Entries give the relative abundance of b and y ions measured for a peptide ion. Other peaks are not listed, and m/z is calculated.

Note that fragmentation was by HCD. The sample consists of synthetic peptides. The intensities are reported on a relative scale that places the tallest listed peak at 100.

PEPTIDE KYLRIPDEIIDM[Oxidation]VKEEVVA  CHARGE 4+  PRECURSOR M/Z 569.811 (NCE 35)
189.123 = 100 y(2)
292.166 = 7 b(2)
443.761 = 23 b(7)²⁺
501.934 = 6 b(12)³⁺
508.282 = 66 b(8)²⁺
518.255 = 13 y(9)²⁺
564.824 = 94 b(9)²⁺
620.669 = 35 b(15)³⁺
621.366 = 65 b(10)²⁺
631.339 = 19 y(11)²⁺
663.684 = 92 b(16)³⁺
678.880 = 60 b(11)²⁺
695.860 = 11 y(12)²⁺
696.706 = 28 b(17)³⁺
752.397 = 83 b(12)²⁺
801.932 = 70 b(13)²⁺
886.515 = 62 b(7)
930.500 = 19 b(15)²⁺
995.022 = 55 b(16)²⁺
1015.557 = 19 b(8)
1044.556 = 31 b(17)²⁺
1128.641 = 19 b(9)

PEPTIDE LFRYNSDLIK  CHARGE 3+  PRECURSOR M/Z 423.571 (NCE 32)
147.113 = 85 y(1)
187.144 = 2 y(3)²⁺
209.134 = 1 b(3)²⁺
260.197 = 34 y(2)
261.160 = 2 b(2)
373.281 = 20 y(3)
391.203 = 1 b(6)²⁺
417.261 = 10 b(3)
448.717 = 3 b(7)²⁺
488.308 = 8 y(4)
504.777 = 19 y(8)²⁺
575.340 = 11 y(5)
578.311 = 100 y(9)²⁺
580.324 = 6 b(4)
689.383 = 3 y(6)
694.367 = 7 b(5)
781.399 = 2 b(6)
852.446 = 6 y(7)
896.426 = 92 b(7)
1009.510 = 28 b(8)

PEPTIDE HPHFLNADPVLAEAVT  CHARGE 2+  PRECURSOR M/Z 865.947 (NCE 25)
110.071 = 1 immonium H
120.066 = 1 y(1)
219.134 = 4 y(2)
235.119 = 9 b(2)
290.171 = 1 y(3)
372.178 = 1 b(3)
419.214 = 2 y(4)
466.722 = 2 b(8)²⁺
490.251 = 2 y(5)
515.249 = 11 b(9)²⁺
519.246 = 1 b(4)
564.783 = 27 b(10)²⁺
603.335 = 1 y(6)
621.325 = 44 b(11)²⁺
632.330 = 1 b(5)
656.844 = 50 b(12)²⁺
721.365 = 89 b(13)²⁺
746.373 = 1 b(6)
756.883 = 100 b(14)²⁺
797.417 = 1 y(15)²⁺
799.456 = 2 y(8)
806.418 = 27 b(15)²⁺
817.410 = 2 b(7)
932.437 = 11 b(8)
1029.490 = 1 b(9)
1128.558 = 10 b(10)
1241.643 = 7 b(11)
1312.680 = 4 b(12)
1441.722 = 2 b(13)
1496.774 = 1 y(14)
1512.759 = 2 b(14)

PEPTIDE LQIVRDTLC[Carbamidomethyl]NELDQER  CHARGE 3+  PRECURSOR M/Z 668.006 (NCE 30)
175.119 = 14 y(1)
242.150 = 43 b(2)
304.162 = 3 y(2)
355.234 = 7 b(3)
363.219 = 3 b(6)²⁺
432.220 = 16 y(3)
532.227 = 4 y(8)²⁺
547.247 = 28 y(4)
660.331 = 33 y(5)
671.843 = 4 b(11)²⁺
774.857 = 8 y(12)²⁺
789.374 = 11 y(6)
824.391 = 32 y(13)²⁺
880.933 = 100 y(14)²⁺
903.417 = 22 y(7)
939.562 = 12 b(8)
944.963 = 15 y(15)²⁺
1063.447 = 12 y(8)
1099.593 = 6 b(9)

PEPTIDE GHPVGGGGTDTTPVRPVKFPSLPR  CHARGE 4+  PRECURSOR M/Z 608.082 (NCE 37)
175.119 = 5 y(1)
195.088 = 100 b(2)
272.172 = 9 y(2)
281.640 = 1 b(7)²⁺
285.174 = 31 y(5)²⁺
292.140 = 5 b(3)
310.151 = 1 b(8)²⁺
358.708 = 3 y(6)²⁺
360.675 = 1 b(9)²⁺
385.256 = 6 y(3)
391.209 = 6 b(4)
418.188 = 2 b(10)²⁺
448.230 = 3 b(5)
464.954 = 2 y(12)³⁺
468.712 = 1 b(11)²⁺
472.288 = 22 y(4)
472.290 = 22 y(8)²⁺
505.252 = 3 b(6)
532.319 = 1 y(14)³⁺
562.273 = 4 b(7)
569.341 = 62 y(5)
598.867 = 2 y(10)²⁺
619.295 = 8 b(8)
648.401 = 2 y(11)²⁺
682.357 = 1 b(21)³⁺
696.927 = 80 y(12)²⁺
713.395 = 1 y(21)³⁺
716.409 = 9 y(6)
720.342 = 4 b(9)
745.746 = 1 y(22)³⁺
747.451 = 15 y(13)²⁺
797.975 = 24 y(14)²⁺
835.369 = 6 b(10)
844.504 = 2 y(7)
855.489 = 10 y(15)²⁺
857.455 = 1 b(18)²⁺
906.012 = 3 y(16)²⁺
936.417 = 2 b(11)
963.034 = 3 y(18)²⁺
991.545 = 4 y(19)²⁺
1020.055 = 37 y(20)²⁺
1040.625 = 10 y(9)
1069.589 = 9 y(21)²⁺

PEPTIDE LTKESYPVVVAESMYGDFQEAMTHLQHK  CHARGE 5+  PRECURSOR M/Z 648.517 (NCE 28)
147.113 = 22 y(1)
215.139 = 19 b(2)
284.172 = 12 y(2)
410.216 = 19 b(7)²⁺
412.230 = 9 y(3)
459.750 = 12 b(8)²⁺
483.253 = 8 y(8)²⁺
509.284 = 18 b(9)²⁺
525.314 = 12 y(4)
547.774 = 16 y(9)²⁺
558.819 = 20 b(10)²⁺
559.309 = 16 b(5)
568.931 = 10 y(14)³⁺
594.337 = 6 b(11)²⁺
611.803 = 14 y(10)²⁺
658.858 = 10 b(12)²⁺
662.373 = 12 y(5)
685.338 = 28 y(11)²⁺
722.372 = 29 b(6)
742.851 = 15 y(12)²⁺
763.421 = 9 y(6)
771.362 = 100 y(13)²⁺
852.894 = 63 y(14)²⁺
894.461 = 16 y(7)
918.493 = 21 b(8)
961.930 = 14 y(16)²⁺
965.499 = 15 y(8)
1017.562 = 20 b(9)
1061.970 = 14 y(18)²⁺
1094.541 = 13 y(9)
1116.630 = 8 b(10)

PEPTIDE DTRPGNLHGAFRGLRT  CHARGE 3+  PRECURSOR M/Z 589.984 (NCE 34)
120.066 = 25 y(1)
217.082 = 10 b(2)
276.167 = 2 y(2)
301.690 = 2 y(5)²⁺
321.154 = 2 b(6)²⁺
373.183 = 22 b(3)
375.224 = 4 y(6)²⁺
377.696 = 1 b(7)²⁺
410.743 = 1 y(7)²⁺
439.254 = 6 y(8)²⁺
446.225 = 9 b(8)²⁺
446.272 = 6 y(4)
474.736 = 11 b(9)²⁺
507.783 = 9 y(9)²⁺
510.254 = 6 b(10)²⁺
621.347 = 4 y(11)²⁺
641.300 = 13 b(6)
649.857 = 11 y(12)²⁺
661.839 = 2 b(12)²⁺
698.384 = 100 y(13)²⁺
754.384 = 18 b(7)
776.434 = 2 y(14)²⁺
877.500 = 1 y(8)